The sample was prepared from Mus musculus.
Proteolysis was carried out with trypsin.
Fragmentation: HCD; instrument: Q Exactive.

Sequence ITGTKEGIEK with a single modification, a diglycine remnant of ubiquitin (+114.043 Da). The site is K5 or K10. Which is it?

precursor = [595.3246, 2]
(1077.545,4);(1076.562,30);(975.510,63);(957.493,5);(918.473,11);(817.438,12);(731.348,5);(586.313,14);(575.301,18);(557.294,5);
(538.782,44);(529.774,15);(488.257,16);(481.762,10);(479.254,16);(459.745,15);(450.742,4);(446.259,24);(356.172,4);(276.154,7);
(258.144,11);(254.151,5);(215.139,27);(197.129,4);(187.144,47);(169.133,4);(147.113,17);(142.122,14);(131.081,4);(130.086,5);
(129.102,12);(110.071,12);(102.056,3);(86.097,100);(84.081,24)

The modification lies on K5, hence ITGTK[+114.0429]EGIEK. The site that agrees with y1 at 147.113, y4 at 446.259 and y5 at 575.301 is K5 and not K10.

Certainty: 99%
Assignments: 84.081 immonium K-NH3 | 86.097 immonium L/I | 102.056 immonium E | 129.102 y1-H2O | 130.086 y1-NH3 | 147.113 y1 | 187.144 a2 | 197.129 b2-H2O | 215.139 b2 | 254.151 b3-H2O | 258.144 y2-H2O | 276.154 y2 | 446.259 y4 | 450.742 y7-H2O^2 | 459.745 y7^2 | 479.254 y8-H2O^2 | 488.257 y8^2 | 529.774 y9-H2O^2 | 538.782 y9^2 | 557.294 y5-H2O | 575.301 y5 | 586.313 precursor-H2O^2 | 817.438 y6 | 957.493 y8-H2O | 975.510 y8 | 1076.562 y9